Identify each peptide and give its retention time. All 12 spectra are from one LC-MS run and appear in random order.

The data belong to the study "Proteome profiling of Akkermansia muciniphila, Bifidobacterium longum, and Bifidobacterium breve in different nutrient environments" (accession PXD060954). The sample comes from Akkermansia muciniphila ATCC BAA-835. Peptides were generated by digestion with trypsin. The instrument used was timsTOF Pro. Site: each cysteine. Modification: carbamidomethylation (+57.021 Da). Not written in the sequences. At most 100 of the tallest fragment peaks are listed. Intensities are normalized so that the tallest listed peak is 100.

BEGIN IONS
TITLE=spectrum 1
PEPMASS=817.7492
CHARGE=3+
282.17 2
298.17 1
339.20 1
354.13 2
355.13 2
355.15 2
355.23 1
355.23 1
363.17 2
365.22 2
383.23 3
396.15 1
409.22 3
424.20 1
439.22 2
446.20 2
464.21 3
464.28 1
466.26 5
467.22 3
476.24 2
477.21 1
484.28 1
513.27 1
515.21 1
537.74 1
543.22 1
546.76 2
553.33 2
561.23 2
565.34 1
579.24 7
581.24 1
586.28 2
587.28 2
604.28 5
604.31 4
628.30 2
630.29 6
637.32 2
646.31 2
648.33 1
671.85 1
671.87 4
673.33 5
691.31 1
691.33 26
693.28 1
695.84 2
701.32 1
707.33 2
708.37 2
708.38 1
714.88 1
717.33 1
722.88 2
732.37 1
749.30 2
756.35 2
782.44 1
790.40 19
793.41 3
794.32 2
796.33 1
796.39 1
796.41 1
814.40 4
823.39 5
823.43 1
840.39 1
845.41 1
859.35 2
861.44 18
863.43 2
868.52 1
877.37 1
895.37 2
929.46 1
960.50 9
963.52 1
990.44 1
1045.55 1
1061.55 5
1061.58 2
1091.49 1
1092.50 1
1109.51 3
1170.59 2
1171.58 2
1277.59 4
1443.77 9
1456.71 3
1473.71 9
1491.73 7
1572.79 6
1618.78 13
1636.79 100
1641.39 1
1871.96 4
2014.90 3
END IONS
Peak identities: 476.24: y4, 604.31: y5, 691.33: y6, 790.40: y7, 861.44: y8, 960.50: y9, 1061.55: y10, 671.87: y13 2+, 1443.77: y14, 363.17: b3, 464.21: b4, 579.24: b5, 693.28: b7, 794.32: b8, 895.37: b9, 1109.51: b11, 1277.59: b13, 1491.73: b15, 587.28: y5-NH3, 673.33: y6-H2O, 446.20: b4-H2O, 561.23: b5-H2O, 877.37: b9-H2O, 990.44: b10-H2O, 1091.49: b11-H2O, 1473.71: b15-H2O, 1572.79: b16-H2O, 383.23: internal-ITPA, 553.33: internal-PALTVA, 1092.50: b11-H2O M+1
Proposed sequence: AYQTDGGTTITPALTVAVSQDVSR
Conf.: 0.99
Other contenders: none in contention
tR = 19.6 min

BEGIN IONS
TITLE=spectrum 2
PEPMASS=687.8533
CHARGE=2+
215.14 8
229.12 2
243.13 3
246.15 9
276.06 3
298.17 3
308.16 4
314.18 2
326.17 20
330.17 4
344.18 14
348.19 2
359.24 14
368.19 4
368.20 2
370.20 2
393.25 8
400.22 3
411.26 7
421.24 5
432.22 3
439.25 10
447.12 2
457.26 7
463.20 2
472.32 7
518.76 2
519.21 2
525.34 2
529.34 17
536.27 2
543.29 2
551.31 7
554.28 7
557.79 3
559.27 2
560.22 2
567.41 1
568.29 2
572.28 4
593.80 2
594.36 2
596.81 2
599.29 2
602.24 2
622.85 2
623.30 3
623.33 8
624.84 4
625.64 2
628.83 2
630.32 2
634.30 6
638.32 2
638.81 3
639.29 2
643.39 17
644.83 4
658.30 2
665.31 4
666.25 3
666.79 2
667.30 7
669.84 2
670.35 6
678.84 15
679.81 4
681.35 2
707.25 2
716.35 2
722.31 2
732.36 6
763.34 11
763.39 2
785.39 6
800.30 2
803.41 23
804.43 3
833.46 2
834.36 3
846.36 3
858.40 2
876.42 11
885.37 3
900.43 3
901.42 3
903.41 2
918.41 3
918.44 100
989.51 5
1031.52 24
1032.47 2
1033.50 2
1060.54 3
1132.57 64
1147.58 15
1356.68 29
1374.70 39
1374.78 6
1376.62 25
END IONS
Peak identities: 246.15: y2, 359.24: y3, 472.32: y4, 529.34: y5, 643.39: y6, 803.41: y7, 918.44: y8, 1031.52: y9, 1132.57: y10, 623.33: y11 2+, 243.13: b2, 344.18: b3, 457.26: b4, 572.28: b5, 846.36: b7, 229.12: y2-NH3, 900.43: y8-H2O, 901.42: y8-NH3, 557.79: y10-H2O 2+, 326.17: b3-H2O, 439.25: b4-H2O, 554.28: b5-H2O, 885.37: b8-H2O, 678.84: p-H2O 2+, 1374.70: p, 276.06: internal-DC, 330.17: internal-TID, 447.12: internal-DCNG
Proposed sequence: EITIDCNGLLAR
Conf.: 0.99
Other contenders: none in contention
Likely co-fragmented peptide: VQSALLEAMQER [z=2] - 432.22: y3, 634.30: y5, 763.34: y6, 876.42: y7, 1060.54: y9, 1147.58: y10
tR = 17.9 min

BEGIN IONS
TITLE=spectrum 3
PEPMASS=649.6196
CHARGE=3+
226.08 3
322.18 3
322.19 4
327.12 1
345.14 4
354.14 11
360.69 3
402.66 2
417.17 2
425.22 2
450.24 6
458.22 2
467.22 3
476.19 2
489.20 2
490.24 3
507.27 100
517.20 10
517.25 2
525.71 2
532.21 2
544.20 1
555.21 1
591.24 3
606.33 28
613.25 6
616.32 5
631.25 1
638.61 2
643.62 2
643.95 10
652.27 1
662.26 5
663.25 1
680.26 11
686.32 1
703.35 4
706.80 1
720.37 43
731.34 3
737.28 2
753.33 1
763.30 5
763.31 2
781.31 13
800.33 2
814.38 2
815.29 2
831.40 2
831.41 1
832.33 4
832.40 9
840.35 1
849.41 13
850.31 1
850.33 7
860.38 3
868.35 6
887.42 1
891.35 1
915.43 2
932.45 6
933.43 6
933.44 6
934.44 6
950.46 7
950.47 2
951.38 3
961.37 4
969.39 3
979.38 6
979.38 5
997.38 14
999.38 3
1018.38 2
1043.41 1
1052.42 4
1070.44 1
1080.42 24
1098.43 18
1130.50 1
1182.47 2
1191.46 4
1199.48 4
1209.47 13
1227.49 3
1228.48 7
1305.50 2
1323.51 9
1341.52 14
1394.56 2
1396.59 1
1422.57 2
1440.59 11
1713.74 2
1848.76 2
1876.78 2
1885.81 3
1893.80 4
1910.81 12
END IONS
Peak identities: 322.19: y2, 450.24: y3, 507.27: y4, 606.33: y5, 720.37: y6, 360.69: y6 2+, 849.41: y7, 425.22: y7 2+, 950.47: y8, 354.14: b3, 517.20: b4, 680.26: b5, 781.31: b6, 868.35: b7, 997.38: b8, 1098.43: b9, 1227.49: b10, 1341.52: b11, 1440.59: b12, 490.24: y4-NH3, 703.35: y6-NH3, 831.41: y7-H2O, 832.40: y7-NH3, 932.45: y8-H2O, 933.44: y8-NH3, 467.22: y8-NH3 2+, 1713.74: y14-NH3, 662.26: b5-H2O, 763.30: b6-H2O, 850.33: b7-H2O, 979.38: b8-H2O, 1080.42: b9-H2O, 1209.47: b10-H2O, 1323.51: b11-H2O, 1422.57: b12-H2O, 652.27: a5, 840.35: a7, 969.39: a8, 1070.44: a9, 1199.48: a10, 643.62: p-H2O 3+, 643.95: p-NH3 3+, 345.14: internal-TEN, 934.44: y8-NH3 M+1
Proposed sequence: TDHYYTSETENVGQFR
Conf.: 0.99
Other contenders: none in contention
tR = 12.4 min

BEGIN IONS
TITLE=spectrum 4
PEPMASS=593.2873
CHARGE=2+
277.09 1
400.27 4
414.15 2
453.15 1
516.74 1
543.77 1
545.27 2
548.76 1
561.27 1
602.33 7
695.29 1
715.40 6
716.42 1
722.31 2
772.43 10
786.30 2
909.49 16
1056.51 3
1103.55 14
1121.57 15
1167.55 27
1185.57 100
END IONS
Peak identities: 400.27: y3, 602.33: y5, 715.40: y6, 772.43: y7, 909.49: y8, 1056.51: y9, 277.09: b2, 414.15: b3, 786.30: b7, 453.15: b4-H2O, 722.31: b7-CH4SO, 1185.57: p
Proposed sequence: EM[Oxidation]HGLSDKPR
Conf.: 0.99
Other contenders: none in contention
tR = 6.2 min

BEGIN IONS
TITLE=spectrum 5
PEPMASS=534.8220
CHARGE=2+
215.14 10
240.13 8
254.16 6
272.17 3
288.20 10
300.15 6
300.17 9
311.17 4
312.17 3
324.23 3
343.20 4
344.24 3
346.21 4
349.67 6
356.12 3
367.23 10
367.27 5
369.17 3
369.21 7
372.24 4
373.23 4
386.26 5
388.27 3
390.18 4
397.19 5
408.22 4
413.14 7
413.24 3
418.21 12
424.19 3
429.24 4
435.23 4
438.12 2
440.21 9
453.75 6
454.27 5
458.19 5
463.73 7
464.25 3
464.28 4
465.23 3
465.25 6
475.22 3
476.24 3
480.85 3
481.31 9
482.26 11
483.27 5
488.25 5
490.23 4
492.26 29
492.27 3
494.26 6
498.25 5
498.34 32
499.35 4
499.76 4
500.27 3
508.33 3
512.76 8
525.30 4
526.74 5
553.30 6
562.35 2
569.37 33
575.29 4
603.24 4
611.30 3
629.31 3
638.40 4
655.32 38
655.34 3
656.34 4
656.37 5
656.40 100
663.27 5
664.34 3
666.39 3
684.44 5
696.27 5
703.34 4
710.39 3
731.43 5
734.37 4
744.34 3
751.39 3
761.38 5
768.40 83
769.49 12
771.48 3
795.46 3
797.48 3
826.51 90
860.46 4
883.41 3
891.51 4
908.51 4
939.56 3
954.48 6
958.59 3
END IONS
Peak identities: 288.20: y2, 498.34: y4, 569.37: y5, 656.40: y6, 769.49: y7, 826.51: y8, 300.15: b3, 413.24: b4, 500.27: b5, 481.31: y4-NH3, 638.40: y6-H2O, 482.26: b5-H2O, 553.30: b6-H2O, 215.14: a2, 324.23: internal-PIL, 369.21: internal-LSAP
Proposed sequence: ELGLSAPILR
Conf.: 0.99
Other contenders: none in contention
tR = 19.7 min

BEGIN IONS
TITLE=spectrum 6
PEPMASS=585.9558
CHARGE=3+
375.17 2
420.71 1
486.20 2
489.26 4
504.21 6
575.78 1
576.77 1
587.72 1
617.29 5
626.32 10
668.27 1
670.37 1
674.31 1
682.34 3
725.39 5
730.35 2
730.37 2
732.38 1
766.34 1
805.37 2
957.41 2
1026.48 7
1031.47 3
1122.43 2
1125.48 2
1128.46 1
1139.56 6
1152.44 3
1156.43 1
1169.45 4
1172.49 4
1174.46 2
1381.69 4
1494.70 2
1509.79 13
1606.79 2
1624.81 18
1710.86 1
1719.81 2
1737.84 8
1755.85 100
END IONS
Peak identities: 489.26: y4, 626.32: y5, 725.39: y6, 420.71: y7 2+, 1026.48: y9, 1139.56: y10, 1381.69: y12, 1509.79: y13, 1624.81: y14, 375.17: b3, 504.21: b4, 617.29: b5, 730.37: b6, 1031.47: b9, 805.37: b14 2+, 682.34: y12-H2O 2+, 1606.79: y14-H2O, 486.20: b4-H2O, 1755.85: p
Proposed sequence: MDKELLGEDVHEVNK
Conf.: 0.99
Other contenders: none in contention
tR = 11.9 min

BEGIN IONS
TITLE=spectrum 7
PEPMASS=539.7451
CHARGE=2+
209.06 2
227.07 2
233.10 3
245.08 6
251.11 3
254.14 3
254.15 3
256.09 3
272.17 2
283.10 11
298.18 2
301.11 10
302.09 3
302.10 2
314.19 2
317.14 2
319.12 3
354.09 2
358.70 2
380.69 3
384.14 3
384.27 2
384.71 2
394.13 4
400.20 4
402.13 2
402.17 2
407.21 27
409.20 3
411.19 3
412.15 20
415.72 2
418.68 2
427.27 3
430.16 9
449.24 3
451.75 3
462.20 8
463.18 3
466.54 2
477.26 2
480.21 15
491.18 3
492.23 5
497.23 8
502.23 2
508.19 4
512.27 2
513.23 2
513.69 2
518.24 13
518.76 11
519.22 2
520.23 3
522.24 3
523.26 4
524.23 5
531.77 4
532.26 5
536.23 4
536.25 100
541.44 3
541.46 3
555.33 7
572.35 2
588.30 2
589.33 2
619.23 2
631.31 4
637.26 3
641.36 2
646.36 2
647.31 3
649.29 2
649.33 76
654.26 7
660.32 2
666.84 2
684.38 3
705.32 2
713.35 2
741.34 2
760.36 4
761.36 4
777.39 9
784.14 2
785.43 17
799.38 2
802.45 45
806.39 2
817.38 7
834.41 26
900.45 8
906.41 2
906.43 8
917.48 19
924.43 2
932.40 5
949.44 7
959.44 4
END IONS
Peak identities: 407.21: y3, 536.25: y4, 649.33: y5, 777.39: y6, 834.41: y7, 949.44: y8, 245.08: b2, 302.10: b3, 430.16: b4, 518.24: y4-H2O, 519.22: y4-NH3, 760.36: y6-NH3, 380.69: y6-NH3 2+, 817.38: y7-NH3, 409.20: y7-NH3 2+, 412.15: b4-H2O, 301.11: internal-DGQ, 502.23: internal-QIEM
Proposed sequence: EDGQIEMTR
Conf.: 0.99
Other contenders: none in contention
tR = 9.6 min

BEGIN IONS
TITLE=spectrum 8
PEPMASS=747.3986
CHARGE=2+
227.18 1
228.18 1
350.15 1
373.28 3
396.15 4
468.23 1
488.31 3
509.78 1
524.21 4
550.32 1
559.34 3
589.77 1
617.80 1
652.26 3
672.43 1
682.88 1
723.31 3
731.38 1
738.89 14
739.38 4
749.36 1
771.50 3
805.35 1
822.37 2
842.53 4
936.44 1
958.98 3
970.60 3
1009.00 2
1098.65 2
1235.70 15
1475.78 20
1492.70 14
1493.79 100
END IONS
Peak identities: 373.28: y3, 488.31: y4, 559.34: y5, 672.43: y6, 771.50: y7, 842.53: y8, 970.60: y9, 1098.65: y10, 1235.70: y11, 682.88: y12 2+, 396.15: b3, 524.21: b4, 652.26: b5, 723.31: b6, 822.37: b7, 468.23: b8 2+, 617.80: b11 2+, 805.35: b7-NH3, 738.89: p-NH3 2+, 1493.79: p
Proposed sequence: EEHQQAVIADILK
Conf.: 0.99
Other contenders: none in contention
tR = 17.9 min

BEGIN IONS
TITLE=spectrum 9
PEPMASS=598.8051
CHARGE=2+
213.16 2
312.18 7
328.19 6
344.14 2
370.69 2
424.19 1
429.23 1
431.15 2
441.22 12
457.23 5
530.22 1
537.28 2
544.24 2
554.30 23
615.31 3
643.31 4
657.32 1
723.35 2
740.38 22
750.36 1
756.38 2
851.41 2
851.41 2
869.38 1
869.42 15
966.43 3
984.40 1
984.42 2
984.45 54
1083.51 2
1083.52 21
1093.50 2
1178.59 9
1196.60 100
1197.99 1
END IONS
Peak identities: 312.18: y2, 441.22: y3, 554.30: y4, 740.38: y5, 370.69: y5 2+, 869.42: y6, 984.45: y7, 1083.52: y8, 213.16: b2, 328.19: b3, 457.23: b4, 643.31: b5, 756.38: b6, 424.19: y3-NH3, 537.28: y4-NH3, 723.35: y5-NH3, 851.41: y6-H2O, 966.43: y7-H2O, 429.23: a4, 615.31: a5, 1196.60: p, 344.14: internal-VDE, 431.15: internal-DEW, 530.22: internal-VDEW, 544.24: internal-DEWL
Proposed sequence: LVDEWLEHR
Conf.: 0.99
Other contenders: none in contention
tR = 15.3 min

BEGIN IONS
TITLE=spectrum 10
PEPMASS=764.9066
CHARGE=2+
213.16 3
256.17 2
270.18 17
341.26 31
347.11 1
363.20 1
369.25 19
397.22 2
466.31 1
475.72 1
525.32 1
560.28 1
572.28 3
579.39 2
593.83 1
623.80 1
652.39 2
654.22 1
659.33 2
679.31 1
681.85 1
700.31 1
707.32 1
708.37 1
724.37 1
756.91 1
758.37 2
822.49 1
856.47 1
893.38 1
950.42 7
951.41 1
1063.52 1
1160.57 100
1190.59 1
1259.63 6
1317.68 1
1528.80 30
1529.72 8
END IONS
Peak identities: 363.20: y3, 707.32: y6, 950.42: y8, 475.72: y8 2+, 1063.52: y9, 1160.57: y10, 1259.63: y11, 708.37: y13 2+, 213.16: b2, 270.18: b3, 369.25: b4, 466.31: b5, 579.39: b6, 822.49: b8, 572.28: y10-NH3 2+, 341.26: a4, 256.17: internal-VGV, 397.22: internal-PLW
Proposed sequence: IVGVPLWGNTESTR
Conf.: 0.99
Other contenders: none in contention
tR = 20.2 min

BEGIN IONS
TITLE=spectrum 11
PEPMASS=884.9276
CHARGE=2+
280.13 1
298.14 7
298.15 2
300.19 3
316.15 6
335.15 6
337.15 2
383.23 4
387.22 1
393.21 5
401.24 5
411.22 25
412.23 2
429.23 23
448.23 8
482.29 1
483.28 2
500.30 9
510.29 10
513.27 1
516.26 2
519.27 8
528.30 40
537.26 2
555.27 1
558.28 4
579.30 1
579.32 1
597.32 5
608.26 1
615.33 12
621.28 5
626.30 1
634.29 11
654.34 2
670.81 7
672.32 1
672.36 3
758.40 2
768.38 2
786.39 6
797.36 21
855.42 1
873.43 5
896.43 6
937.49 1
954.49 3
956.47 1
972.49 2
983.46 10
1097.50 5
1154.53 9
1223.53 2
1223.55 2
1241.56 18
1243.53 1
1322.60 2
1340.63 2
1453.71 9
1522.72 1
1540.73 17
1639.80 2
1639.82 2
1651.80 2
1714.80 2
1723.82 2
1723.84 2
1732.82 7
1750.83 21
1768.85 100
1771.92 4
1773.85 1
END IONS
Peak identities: 335.15: y2, 448.23: y3, 519.27: y4, 634.29: y5, 797.36: y6, 896.43: y7, 983.46: y8, 1097.50: y9, 1154.53: y10, 1241.56: y11, 621.28: y11 2+, 1340.63: y12, 670.81: y12 2+, 1453.71: y13, 1540.73: y14, 1639.82: y15, 316.15: b3, 429.23: b4, 528.30: b5, 615.33: b6, 672.36: b7, 786.39: b8, 873.43: b9, 972.49: b10, 1223.55: y11-H2O, 1322.60: y12-H2O, 1522.72: y14-H2O, 298.14: b3-H2O, 411.22: b4-H2O, 510.29: b5-H2O, 597.32: b6-H2O, 654.34: b7-H2O, 768.38: b8-H2O, 855.42: b9-H2O, 954.49: b10-H2O, 401.24: a4, 500.30: a5, 758.40: a8, 1768.85: p, 300.19: internal-VSL, 387.22: internal-SLVS
Proposed sequence: EVSLVSGNSVYDALCR
Conf.: 0.99
Other contenders: none in contention
tR = 19.5 min

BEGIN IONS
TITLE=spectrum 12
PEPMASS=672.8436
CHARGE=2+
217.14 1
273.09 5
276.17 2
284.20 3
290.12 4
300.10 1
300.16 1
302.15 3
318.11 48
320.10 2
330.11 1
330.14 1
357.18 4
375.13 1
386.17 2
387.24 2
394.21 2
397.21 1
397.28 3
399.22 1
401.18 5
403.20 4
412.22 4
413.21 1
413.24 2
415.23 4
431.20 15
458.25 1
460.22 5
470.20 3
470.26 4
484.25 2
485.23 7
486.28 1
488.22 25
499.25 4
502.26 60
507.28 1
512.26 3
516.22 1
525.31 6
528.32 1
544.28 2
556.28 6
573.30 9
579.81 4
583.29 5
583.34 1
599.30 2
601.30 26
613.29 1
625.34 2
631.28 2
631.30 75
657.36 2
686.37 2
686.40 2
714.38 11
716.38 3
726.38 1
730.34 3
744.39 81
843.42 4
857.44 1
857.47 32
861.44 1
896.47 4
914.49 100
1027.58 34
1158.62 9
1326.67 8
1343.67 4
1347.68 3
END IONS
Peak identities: 276.17: y2, 502.26: y4, 631.30: y5, 744.39: y6, 857.47: y7, 914.49: y8, 1027.58: y9, 1158.62: y10, 579.81: y10 2+, 318.11: b3, 431.20: b4, 488.22: b5, 601.30: b6, 714.38: b7, 843.42: b8, 484.25: y4-H2O, 485.23: y4-NH3, 613.29: y5-H2O, 726.38: y6-H2O, 896.47: y8-H2O, 300.10: b3-H2O, 470.20: b5-H2O, 583.29: b6-H2O, 290.12: a3, 403.20: a4, 573.30: a6, 284.20: internal-LGL, 302.15: internal-MLG, 397.28: internal-LGLL, 413.24: internal-GLLE
Proposed sequence: DAMLGLLEPETR
Conf.: 0.99
Other contenders: none in contention
tR = 21.2 min